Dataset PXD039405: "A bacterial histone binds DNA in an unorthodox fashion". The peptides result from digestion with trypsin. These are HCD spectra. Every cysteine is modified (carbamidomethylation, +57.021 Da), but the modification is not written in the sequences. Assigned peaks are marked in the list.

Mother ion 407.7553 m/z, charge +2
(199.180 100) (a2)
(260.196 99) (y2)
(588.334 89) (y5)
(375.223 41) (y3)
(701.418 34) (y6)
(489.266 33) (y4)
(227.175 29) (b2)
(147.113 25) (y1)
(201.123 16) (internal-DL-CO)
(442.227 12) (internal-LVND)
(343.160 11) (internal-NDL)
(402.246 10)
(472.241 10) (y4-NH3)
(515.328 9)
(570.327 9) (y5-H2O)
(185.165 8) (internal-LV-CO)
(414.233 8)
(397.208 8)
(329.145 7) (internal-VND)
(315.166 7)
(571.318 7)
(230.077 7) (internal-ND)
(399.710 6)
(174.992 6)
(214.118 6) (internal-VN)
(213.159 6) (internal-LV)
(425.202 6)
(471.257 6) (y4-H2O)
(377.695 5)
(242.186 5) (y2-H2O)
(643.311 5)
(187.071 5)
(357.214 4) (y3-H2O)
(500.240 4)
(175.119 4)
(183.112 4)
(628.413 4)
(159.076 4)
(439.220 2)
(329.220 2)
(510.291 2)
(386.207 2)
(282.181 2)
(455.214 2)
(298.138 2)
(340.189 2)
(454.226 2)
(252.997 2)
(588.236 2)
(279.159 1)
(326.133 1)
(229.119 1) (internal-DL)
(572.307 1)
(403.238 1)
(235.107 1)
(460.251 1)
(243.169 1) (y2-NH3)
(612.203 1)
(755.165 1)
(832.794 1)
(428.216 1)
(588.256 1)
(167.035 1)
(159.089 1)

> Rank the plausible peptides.
LLVNDLK
Conf.: confident